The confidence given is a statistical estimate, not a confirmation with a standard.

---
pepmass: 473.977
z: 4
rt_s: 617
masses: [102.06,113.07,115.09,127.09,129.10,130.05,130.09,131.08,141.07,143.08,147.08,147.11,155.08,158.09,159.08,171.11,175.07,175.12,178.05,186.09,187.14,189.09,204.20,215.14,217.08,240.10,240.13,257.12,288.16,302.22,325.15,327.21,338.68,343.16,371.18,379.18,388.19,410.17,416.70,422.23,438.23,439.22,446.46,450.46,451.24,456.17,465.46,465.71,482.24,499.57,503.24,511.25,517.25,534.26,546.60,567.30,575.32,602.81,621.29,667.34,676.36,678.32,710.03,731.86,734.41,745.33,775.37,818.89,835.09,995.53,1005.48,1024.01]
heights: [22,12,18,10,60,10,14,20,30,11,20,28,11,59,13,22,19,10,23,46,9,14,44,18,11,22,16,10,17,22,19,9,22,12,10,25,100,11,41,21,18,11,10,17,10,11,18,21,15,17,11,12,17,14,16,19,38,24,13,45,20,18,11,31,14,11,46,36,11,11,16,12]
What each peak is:
y1 +K 147.11
y6 575.32
y6^2+ 288.16
y7 +T 676.36
y7^2+ 338.68
y10 +AEE 1005.48
y10^2+ 503.24
y11^2+ +K 567.30
y12^2+ +A 602.81
y13^2+ +E 667.34
y14^2+ +E 731.86
y15^2+ +S 775.37
y15^3+ 517.25
y16^2+ +S 818.89
b2 +NA 186.09
b3 +A 257.12
b16^2+ 745.33
y1-H2O 129.10
y1-NH3 130.09
b3-NH3 240.10
a2 158.09
immonium E 102.06
Match: NAASSEEAKAEETGGGKEK
Estimated probability: 0.99
PTMs: none
Molecular formula: C75H125N23O34
Order taken from the database: N1-A2, A10-E12, K17-E18

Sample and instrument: organism=Homo sapiens. Sample conditions: strain: NB4; material: cells; extract: neutravidin pulldown of biotinylated proteins; method: BioID, label-free DDA, Q Exactive HF-X. Proteolysis: trypsin. Frag. method: HCD.